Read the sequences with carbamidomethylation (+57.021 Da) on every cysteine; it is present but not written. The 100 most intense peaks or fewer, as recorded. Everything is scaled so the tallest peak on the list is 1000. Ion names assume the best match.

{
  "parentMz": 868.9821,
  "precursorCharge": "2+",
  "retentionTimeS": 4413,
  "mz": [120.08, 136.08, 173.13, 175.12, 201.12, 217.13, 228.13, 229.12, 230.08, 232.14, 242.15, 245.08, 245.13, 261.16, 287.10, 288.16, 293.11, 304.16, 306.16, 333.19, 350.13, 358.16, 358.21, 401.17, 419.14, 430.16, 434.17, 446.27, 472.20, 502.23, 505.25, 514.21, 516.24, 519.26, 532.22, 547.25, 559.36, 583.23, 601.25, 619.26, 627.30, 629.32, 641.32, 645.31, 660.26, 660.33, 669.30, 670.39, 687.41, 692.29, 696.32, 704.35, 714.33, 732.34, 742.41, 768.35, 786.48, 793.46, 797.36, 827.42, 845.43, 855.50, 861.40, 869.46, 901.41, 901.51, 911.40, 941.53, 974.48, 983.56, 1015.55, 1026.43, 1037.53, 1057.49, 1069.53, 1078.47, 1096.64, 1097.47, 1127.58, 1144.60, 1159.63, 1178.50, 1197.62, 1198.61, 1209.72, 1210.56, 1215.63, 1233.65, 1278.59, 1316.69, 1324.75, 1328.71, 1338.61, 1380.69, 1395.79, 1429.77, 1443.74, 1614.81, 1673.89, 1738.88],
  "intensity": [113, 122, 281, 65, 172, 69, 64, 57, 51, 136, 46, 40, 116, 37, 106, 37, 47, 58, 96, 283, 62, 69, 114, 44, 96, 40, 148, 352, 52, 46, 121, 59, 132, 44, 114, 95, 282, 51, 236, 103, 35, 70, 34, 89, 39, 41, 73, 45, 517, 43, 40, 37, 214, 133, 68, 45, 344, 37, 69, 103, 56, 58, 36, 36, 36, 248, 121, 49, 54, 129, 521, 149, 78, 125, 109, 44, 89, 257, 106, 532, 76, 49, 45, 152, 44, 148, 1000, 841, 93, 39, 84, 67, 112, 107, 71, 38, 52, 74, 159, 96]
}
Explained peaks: y1 at 175.12, y2 at 304.16, y4 at 516.24, y5 at 629.32, b7 at 641.32, y6 at 742.41, y7 at 855.50, y8 at 983.56, y9 at 1096.64, y10 at 1209.72, y11 at 1324.75, y12 at 1395.79
Potential peptides: {"AAAQADLIQILLPDER": "fairly high"}
Formula: C76H129N21O25
Theoretical neutral mass: 1735.9468 Da
Error: +1.6 ppm
Bond coverage: 11 of 15
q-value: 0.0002
Cleavage: one end was not made by the enzyme
Residues the ladder does not order: A1-Q4, P13-D14

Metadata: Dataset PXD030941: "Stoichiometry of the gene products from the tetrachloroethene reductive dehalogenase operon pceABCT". Peptides were generated by digestion with trypsin. Mass spectrometer: Orbitrap Exploris 480.